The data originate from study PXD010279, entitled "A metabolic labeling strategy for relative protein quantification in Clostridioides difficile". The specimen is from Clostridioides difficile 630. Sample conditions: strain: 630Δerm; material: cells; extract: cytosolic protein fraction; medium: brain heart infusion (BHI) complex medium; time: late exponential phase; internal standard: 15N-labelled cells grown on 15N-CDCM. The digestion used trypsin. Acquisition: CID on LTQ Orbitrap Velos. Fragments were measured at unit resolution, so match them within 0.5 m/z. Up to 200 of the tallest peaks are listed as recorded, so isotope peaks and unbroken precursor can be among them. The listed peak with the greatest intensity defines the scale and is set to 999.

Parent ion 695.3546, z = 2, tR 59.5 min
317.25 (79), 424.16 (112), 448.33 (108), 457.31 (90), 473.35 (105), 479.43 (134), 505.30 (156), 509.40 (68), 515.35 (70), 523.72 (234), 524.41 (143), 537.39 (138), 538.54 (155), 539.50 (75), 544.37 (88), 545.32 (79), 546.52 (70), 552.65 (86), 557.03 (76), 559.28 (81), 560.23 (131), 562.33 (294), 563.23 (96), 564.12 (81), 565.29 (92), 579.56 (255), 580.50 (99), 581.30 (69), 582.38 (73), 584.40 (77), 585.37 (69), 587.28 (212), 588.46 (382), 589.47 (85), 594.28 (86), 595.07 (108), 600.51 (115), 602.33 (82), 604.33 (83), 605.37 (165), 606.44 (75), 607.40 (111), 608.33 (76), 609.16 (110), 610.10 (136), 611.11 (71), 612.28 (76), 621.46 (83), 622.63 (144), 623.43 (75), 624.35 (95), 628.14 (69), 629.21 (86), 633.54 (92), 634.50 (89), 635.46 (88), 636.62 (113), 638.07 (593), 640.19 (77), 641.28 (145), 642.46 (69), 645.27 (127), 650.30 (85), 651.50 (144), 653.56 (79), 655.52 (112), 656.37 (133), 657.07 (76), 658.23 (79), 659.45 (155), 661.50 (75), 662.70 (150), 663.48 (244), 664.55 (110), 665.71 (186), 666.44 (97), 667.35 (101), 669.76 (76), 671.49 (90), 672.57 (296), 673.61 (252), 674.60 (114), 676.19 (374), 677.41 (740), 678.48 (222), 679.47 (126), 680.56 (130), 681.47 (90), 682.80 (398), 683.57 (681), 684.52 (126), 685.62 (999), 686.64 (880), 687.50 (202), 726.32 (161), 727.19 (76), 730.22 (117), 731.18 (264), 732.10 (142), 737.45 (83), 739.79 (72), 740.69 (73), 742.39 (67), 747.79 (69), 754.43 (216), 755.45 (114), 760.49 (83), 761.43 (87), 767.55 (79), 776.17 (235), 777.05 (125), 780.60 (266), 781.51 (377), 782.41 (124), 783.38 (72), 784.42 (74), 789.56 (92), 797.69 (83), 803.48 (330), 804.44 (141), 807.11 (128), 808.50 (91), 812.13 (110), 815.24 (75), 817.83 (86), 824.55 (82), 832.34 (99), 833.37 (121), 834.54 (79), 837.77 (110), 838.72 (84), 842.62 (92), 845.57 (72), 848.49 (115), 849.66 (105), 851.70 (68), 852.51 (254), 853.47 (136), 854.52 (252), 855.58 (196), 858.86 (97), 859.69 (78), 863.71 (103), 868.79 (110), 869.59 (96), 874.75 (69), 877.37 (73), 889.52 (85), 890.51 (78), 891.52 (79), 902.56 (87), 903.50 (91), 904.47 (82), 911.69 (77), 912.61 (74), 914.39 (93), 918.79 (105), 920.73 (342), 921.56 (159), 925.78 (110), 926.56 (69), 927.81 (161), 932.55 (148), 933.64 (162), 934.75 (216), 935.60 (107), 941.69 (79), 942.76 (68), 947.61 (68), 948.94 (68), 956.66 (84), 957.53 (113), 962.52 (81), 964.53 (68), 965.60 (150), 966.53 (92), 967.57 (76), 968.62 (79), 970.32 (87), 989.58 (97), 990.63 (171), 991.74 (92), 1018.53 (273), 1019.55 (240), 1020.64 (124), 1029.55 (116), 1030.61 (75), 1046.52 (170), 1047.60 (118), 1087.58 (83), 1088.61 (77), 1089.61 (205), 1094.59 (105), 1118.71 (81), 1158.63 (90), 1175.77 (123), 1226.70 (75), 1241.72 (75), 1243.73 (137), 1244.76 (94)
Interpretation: DVENELKNMGLK - confident, 99%
Modified residues: none
Elemental formula: C58H100N16O21S
Calculated mass: 1388.6970 Da
Intensity explained: 11%
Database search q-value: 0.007
Measured neutral mass: 1388.695 Da
Fragment assignments:
| m/z | ion |
|---|---|
| 317.25 | y3 |
| 448.33 | y4 |
| 559.28 | a5 |
| 562.33 | y5 |
| 563.23 | y5 isotope |
| 587.28 | b5 |
| 588.46 | y10++ |
| 638.07 | y11++ |
| 803.48 | y7 |
| 804.44 | y7 isotope |
| 932.55 | y8 |
| 1046.52 | y9 |
| 1047.60 | y9 isotope |
| 1226.70 | b11-NH3 |
| 1243.73 | b11 |
| 1244.76 | b11 isotope |